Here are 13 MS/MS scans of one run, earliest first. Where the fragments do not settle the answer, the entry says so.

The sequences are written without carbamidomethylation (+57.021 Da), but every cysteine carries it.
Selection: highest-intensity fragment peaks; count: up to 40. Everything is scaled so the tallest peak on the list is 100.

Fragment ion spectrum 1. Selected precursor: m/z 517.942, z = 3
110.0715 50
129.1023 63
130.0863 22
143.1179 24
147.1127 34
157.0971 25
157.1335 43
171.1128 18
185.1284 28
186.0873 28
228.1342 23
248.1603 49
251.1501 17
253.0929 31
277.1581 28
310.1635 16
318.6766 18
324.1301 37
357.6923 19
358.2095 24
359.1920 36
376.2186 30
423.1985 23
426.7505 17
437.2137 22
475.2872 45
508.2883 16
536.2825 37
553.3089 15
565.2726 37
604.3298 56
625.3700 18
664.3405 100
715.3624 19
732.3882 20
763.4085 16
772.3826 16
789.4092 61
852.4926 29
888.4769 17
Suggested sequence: VADHLQVGQEVQTK
Conf.: almost certain
What each peak is:
110.0715: immonium H
129.1023: y(1)-H2O+
130.0863: y(1)-NH3+
143.1179: a(2)+
147.1127: y(1)+
157.0971: int. VG
171.1128: b(2)+
186.0873: int. GQ
228.1342: int. QV
248.1603: y(2)+
251.1501: int. HL
253.0929: int. DH
324.1301: int. ADH
357.6923: y(6)-H2O++
358.2095: y(3)-H2O+
359.1920: y(3)-NH3+
376.2186: y(3)+
423.1985: b(4)+
437.2137: int. ADHL
475.2872: y(4)+
508.2883: a(5)+
536.2825: b(5)+
604.3298: y(5)+
664.3405: b(6)+
715.3624: y(6)-NH3+
732.3882: y(6)+
763.4085: b(7)+
772.3826: y(7)-NH3+
789.4092: y(7)+
888.4769: y(8)+

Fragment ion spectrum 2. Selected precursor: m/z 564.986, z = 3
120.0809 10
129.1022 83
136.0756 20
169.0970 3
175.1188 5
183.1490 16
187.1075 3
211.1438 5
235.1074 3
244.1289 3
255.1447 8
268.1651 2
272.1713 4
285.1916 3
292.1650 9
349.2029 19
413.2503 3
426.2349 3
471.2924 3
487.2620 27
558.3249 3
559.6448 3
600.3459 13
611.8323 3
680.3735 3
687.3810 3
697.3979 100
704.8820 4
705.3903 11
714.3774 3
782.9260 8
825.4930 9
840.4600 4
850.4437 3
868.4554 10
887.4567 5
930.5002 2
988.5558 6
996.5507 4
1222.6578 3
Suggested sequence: KGVSVSFYKPISQPR
Conf.: almost certain
What each peak is:
120.0809: immonium F
136.0756: immonium Y
169.0970: b(2)-NH3+
175.1188: y(1)+
183.1490: int. PI-CO
187.1075: int. VS
211.1438: int. PI
235.1074: int. SF
244.1289: int. GVS
255.1447: y(2)-NH3+
268.1651: b(3)-NH3+
272.1713: y(2)+
285.1916: b(3)+
292.1650: y(5)-NH3++
349.2029: y(6)++
413.2503: y(7)++
426.2349: int. PISQ
471.2924: b(5)+
487.2620: y(4)+
558.3249: b(6)+
600.3459: y(5)+
611.8323: y(10)++
680.3735: y(6)-NH3+
687.3810: b(7)-H2O+
697.3979: y(6)+
704.8820: y(12)++
705.3903: b(7)+
782.9260: y(14)++
825.4930: y(7)+
840.4600: a(8)+
850.4437: b(8)-H2O+
868.4554: b(8)+
988.5558: y(8)+
996.5507: b(9)+
1222.6578: y(10)+

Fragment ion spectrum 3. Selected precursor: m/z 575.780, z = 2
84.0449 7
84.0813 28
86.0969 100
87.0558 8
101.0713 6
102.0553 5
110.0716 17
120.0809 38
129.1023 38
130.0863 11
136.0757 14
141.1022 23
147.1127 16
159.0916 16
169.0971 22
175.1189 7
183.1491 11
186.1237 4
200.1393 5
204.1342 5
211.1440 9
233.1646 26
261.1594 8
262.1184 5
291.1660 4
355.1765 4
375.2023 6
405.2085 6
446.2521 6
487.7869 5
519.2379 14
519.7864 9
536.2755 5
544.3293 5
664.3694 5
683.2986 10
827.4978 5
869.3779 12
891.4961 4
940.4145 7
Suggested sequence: IPAWYDNSGK
Conf.: almost certain
What each peak is:
84.0813: immonium K-NH3
86.0969: immonium L/I
87.0558: immonium N
129.1023: y(1)-H2O+
130.0863: y(1)-NH3+
136.0757: immonium Y
141.1022: int. PA-CO
147.1127: y(1)+
159.0916: immonium W
169.0971: int. PA
183.1491: a(2)+
186.1237: y(2)-H2O+
204.1342: y(2)+
211.1440: b(2)+
291.1660: y(3)+
355.1765: int. PAW
405.2085: y(4)+
519.2379: y(9)++
683.2986: y(6)+
869.3779: y(7)+
940.4145: y(8)+
Likely interfering peptide: LFNLKEM(ox)LK, 2+, precursor 576.33. Ions: b(2)+ 261.1594, b(3)+ 375.2023, y(4)+ 536.2755, y(5)+ 664.3694, y(7)+ 891.4961

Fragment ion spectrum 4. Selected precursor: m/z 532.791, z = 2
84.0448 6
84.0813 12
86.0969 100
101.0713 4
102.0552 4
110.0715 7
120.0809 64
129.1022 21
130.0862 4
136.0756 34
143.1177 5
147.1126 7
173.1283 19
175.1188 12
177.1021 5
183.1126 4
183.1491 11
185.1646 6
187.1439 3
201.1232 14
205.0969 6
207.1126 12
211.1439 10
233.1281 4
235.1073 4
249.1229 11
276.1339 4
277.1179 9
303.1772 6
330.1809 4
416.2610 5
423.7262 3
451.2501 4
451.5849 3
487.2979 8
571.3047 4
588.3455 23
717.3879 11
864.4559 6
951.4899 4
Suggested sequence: LSFETAIQR
Conf.: almost certain
What each peak is:
84.0448: immonium E-H2O
86.0969: immonium L/I
101.0713: immonium Q
102.0552: immonium E
120.0809: immonium F
173.1283: a(2)+
175.1188: y(1)+
183.1126: b(2)-H2O+
201.1232: b(2)+
207.1126: int. SF-CO
235.1073: int. SF
249.1229: int. FE-CO
277.1179: int. FE
303.1772: y(2)+
330.1809: b(3)-H2O+
416.2610: y(3)+
423.7262: y(7)-H2O++
487.2979: y(4)+
588.3455: y(5)+
717.3879: y(6)+
864.4559: y(7)+
951.4899: y(8)+

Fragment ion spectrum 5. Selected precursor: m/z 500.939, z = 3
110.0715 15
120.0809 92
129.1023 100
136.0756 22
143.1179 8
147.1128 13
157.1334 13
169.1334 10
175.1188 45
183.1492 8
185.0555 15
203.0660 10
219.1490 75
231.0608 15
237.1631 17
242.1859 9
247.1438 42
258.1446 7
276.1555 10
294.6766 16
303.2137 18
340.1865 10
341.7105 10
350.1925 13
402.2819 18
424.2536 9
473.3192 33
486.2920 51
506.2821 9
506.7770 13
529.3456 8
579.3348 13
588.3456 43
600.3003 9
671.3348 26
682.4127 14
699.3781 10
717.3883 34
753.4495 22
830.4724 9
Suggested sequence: DDLKQALEDAVKR
Conf.: almost certain
What each peak is:
175.1188: y(1)+
203.0660: a(2)+
231.0608: b(2)+
237.1631: y(4)++
294.6766: y(5)++
303.2137: y(2)+
350.1925: y(6)-H2O++
402.2819: y(3)+
424.2536: y(11)+++
473.3192: y(4)+
506.2821: y(9)-H2O++
506.7770: y(9)-NH3++
579.3348: y(10)++
588.3456: y(5)+
600.3003: b(5)+
671.3348: b(6)+
699.3781: y(6)-H2O+
717.3883: y(6)+
830.4724: y(7)+

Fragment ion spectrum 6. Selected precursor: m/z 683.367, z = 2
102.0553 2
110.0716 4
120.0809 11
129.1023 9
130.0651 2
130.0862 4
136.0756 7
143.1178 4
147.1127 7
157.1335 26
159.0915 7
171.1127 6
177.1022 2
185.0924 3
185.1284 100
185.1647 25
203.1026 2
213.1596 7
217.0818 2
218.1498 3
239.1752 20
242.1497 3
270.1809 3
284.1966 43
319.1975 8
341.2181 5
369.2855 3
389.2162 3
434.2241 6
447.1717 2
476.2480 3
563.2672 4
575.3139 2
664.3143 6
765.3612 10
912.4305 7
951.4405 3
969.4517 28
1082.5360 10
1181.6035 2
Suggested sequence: IAVIGFTTEDTAK
Conf.: almost certain
What each peak is:
102.0553: immonium E
120.0809: immonium F
129.1023: y(1)-H2O+
130.0862: y(1)-NH3+
143.1178: int. AV-CO
147.1127: y(1)+
157.1335: a(2)+
171.1127: int. AV
185.0924: int. TT-H2O
185.1284: b(2)+
185.1647: int. VI-CO
203.1026: int. TT
213.1596: int. VI
217.0818: int. DT
218.1498: y(2)+
270.1809: int. VIG
284.1966: b(3)+
319.1975: y(3)+
341.2181: int. AVIG
434.2241: y(4)+
447.1717: int. TTED
563.2672: y(5)+
664.3143: y(6)+
765.3612: y(7)+
912.4305: y(8)+
951.4405: y(9)-H2O+
969.4517: y(9)+
1082.5360: y(10)+
1181.6035: y(11)+

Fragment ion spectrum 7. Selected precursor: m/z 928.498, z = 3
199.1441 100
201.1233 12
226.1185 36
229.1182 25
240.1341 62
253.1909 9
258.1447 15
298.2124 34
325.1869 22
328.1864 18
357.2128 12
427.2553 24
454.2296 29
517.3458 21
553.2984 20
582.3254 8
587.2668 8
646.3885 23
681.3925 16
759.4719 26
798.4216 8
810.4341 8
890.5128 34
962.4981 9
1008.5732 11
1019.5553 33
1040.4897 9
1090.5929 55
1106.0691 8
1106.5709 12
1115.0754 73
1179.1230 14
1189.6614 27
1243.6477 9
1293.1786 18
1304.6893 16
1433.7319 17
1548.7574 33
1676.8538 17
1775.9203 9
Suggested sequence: VVVEKPQVEVKDEDVAEMLETLRK
Conf.: almost certain
What each peak is:
199.1441: b(2)+
201.1233: int. VE-CO
226.1185: int. PQ
229.1182: int. VE
240.1341: int. EK-H2O
258.1447: int. EK
298.2124: b(3)+
325.1869: int. PQV
328.1864: int. VVE
357.2128: int. VEK
427.2553: b(4)+
454.2296: int. PQVE
517.3458: y(4)+
553.2984: int. PQVEV
646.3885: y(5)+
681.3925: int. PQVEVK
759.4719: y(6)+
890.5128: y(7)+
1008.5732: b(9)+
1019.5553: y(8)+
1090.5929: y(9)+
1106.0691: y(19)-H2O++
1106.5709: y(19)-NH3++
1115.0754: y(19)++
1179.1230: y(20)++
1189.6614: y(10)+
1243.6477: y(21)++
1293.1786: y(22)++
1304.6893: y(11)+
1433.7319: y(12)+
1548.7574: y(13)+
1676.8538: y(14)+
1775.9203: y(15)+

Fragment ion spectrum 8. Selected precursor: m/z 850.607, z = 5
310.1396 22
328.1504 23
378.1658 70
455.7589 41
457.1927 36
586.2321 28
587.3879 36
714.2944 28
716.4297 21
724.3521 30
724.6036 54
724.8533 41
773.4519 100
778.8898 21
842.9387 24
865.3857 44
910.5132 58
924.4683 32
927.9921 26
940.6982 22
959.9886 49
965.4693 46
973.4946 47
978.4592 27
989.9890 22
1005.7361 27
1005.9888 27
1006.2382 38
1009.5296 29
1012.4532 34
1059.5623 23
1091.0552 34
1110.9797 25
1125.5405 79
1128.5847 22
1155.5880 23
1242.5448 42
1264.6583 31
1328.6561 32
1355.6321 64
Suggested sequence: TEFLFM(ox)DRDALPTEEEQYVAYKEVAEAM(ox)HGESVIIR
Conf.: highly likely
What each peak is:
310.1396: int. PTE-H2O
328.1504: int. PTE
378.1658: b(3)+
455.7589: y(8)++
457.1927: int. PTEE
586.2321: int. PTEEE
587.3879: y(5)+
714.2944: int. PTEEEQ
716.4297: y(6)+
773.4519: y(7)+
778.8898: y(14)++
842.9387: y(15)++
910.5132: y(8)+
924.4683: y(16)++
927.9921: y(17)-CH4SO++
959.9886: y(17)++
965.4693: y(25)+++
1009.5296: y(18)++
1091.0552: y(19)++
1128.5847: y(10)+
1242.5448: b(10)+
1264.6583: y(12)-CH4SO+
1328.6561: y(12)+
1355.6321: b(11)+

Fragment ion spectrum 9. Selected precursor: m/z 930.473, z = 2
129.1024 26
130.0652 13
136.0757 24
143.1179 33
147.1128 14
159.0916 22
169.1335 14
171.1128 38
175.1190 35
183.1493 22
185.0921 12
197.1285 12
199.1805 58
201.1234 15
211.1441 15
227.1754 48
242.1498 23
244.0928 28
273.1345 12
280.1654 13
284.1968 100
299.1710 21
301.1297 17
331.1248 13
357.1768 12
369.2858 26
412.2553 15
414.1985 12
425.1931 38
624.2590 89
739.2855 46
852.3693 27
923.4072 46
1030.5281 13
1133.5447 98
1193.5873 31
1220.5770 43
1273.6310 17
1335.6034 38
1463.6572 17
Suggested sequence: ASLDSIGWSLQDIGNQR
Conf.: about even
What each peak is:
159.0916: immonium W
175.1190: y(1)+
1030.5281: b(10)+
1273.6310: b(12)+

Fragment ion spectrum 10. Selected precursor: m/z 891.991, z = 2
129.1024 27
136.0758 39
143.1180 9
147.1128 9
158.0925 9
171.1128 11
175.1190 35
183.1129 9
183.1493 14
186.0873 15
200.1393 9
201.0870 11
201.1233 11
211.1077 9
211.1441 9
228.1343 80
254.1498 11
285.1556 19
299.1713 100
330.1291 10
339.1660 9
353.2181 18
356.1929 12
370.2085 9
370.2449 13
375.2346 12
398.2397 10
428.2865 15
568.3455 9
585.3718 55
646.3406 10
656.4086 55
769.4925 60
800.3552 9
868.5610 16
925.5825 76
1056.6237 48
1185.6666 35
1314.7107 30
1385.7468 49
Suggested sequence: LNAVAEEMGVIAPISLR
Conf.: almost certain
What each peak is:
143.1180: int. AV-CO
158.0925: y(1)-NH3+
171.1128: int. AV
175.1190: y(1)+
183.1129: int. IS-H2O
183.1493: int. PI-CO
186.0873: int. NA
200.1393: a(2)+
201.0870: int. AE
201.1233: int. IS
211.1077: b(2)-NH3+
211.1441: int. PI
228.1343: b(2)+
285.1556: int. NAV
299.1713: b(3)+
330.1291: int. AEE
356.1929: int. NAVA
370.2449: a(4)+
375.2346: y(3)+
398.2397: b(4)+
568.3455: y(5)-NH3+
585.3718: y(5)+
656.4086: y(6)+
769.4925: y(7)+
868.5610: y(8)+
925.5825: y(9)+
1056.6237: y(10)+
1185.6666: y(11)+
1314.7107: y(12)+
1385.7468: y(13)+

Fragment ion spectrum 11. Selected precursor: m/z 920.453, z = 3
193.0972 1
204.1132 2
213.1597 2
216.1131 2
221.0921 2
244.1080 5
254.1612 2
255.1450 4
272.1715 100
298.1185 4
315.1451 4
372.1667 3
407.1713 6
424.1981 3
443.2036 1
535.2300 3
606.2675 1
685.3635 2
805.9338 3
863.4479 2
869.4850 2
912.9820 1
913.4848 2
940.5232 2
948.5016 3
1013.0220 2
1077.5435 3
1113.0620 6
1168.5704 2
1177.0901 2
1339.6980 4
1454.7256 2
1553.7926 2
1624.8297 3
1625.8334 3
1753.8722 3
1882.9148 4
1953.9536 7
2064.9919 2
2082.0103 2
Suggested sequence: YGWQAEEAVDTARDNIAALLNADPR
Conf.: almost certain
What each peak is:
193.0972: a(2)+
216.1131: int. GW-CO
221.0921: b(2)+
244.1080: int. GW
254.1612: y(2)-H2O+
255.1450: y(2)-NH3+
272.1715: y(2)+
315.1451: int. WQ
372.1667: int. GWQ
407.1713: b(3)+
443.2036: int. GWQA
535.2300: b(4)+
606.2675: b(5)+
685.3635: y(6)+
805.9338: y(15)++
863.4479: y(16)++
869.4850: y(8)+
912.9820: y(17)++
913.4848: y(17)++ isotope
940.5232: y(9)+
948.5016: y(18)++
1013.0220: y(19)++
1077.5435: y(20)++
1113.0620: y(21)++
1168.5704: y(22)-NH3++
1177.0901: y(22)++

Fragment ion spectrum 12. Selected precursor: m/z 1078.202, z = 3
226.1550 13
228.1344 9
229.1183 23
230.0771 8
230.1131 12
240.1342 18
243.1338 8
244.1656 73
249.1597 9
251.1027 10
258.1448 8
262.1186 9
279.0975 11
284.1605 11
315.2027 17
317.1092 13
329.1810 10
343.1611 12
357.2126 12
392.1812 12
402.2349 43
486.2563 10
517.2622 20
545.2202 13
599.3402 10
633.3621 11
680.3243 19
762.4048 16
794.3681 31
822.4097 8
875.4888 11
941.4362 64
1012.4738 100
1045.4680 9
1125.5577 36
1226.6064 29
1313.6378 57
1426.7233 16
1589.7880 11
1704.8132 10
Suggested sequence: LDNSDATTQVIEKLDYLSTIAFNYDSAPK
Conf.: almost certain
What each peak is:
226.1550: y(2)-H2O+
228.1344: int. QV
229.1183: b(2)+
230.0771: int. DN
230.1131: int. TQ
240.1342: int. EK-H2O
243.1338: int. IE
244.1656: y(2)+
251.1027: int. DY-CO
258.1448: int. EK
262.1186: int. FN
279.0975: int. DY
315.2027: y(3)+
317.1092: int. DNS
329.1810: int. TQV
343.1611: b(3)+
357.2126: int. KLD
392.1812: int. LDY
402.2349: y(4)+
486.2563: int. EKLD
517.2622: y(5)+
545.2202: b(5)+
680.3243: y(6)+
794.3681: y(7)+
822.4097: b(15)++
941.4362: y(8)+
1012.4738: y(9)+
1125.5577: y(10)+
1226.6064: y(11)+
1313.6378: y(12)+
1426.7233: y(13)+
1589.7880: y(14)+
1704.8132: y(15)+

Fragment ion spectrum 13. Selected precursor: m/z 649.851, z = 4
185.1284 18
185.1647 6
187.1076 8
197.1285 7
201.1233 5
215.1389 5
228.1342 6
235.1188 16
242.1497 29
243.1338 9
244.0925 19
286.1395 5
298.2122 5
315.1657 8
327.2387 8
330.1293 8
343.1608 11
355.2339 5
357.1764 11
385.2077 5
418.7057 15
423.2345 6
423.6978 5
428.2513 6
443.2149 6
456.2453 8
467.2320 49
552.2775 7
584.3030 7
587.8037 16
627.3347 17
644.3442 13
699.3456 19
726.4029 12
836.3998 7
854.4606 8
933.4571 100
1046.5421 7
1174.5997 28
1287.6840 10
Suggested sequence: ALLEEAVQLGADVIGAIPHFEFTR
Conf.: almost certain
What each peak is:
185.1284: b(2)+
215.1389: int. LE-CO
228.1342: int. VQ
235.1188: int. PH
242.1497: int. QL
243.1338: int. LE
244.0925: int. GAD
286.1395: int. ADV
298.2122: b(3)+
330.1293: int. EEA
343.1608: int. GADV
355.2339: int. IGAI
357.1764: int. LGAD
385.2077: int. DVIG
418.7057: y(6)++
423.2345: y(3)+
443.2149: int. LEEA
467.2320: y(7)++
552.2775: y(4)+
587.8037: y(10)++
627.3347: b(6)+
644.3442: y(11)++
699.3456: y(5)+
726.4029: b(7)+
836.3998: y(6)+
854.4606: b(8)+
933.4571: y(7)+
1046.5421: y(8)+
1174.5997: y(10)+
1287.6840: y(11)+

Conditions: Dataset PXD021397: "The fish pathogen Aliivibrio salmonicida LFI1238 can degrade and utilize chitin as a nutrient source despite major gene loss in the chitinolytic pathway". The sample analysed here came from Aliivibrio salmonicida LFI1238. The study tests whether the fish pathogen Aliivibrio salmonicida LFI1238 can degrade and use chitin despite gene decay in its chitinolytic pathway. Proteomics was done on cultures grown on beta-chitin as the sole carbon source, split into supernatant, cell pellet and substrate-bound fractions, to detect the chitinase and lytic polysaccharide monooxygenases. The sample: strain: LFI1238; medium: minimal medium with 1% beta-chitin as sole carbon source; time: mid-exponential phase. The proteins were cleaved with trypsin. The instrument was Q Exactive, and the fragmentation method was HCD.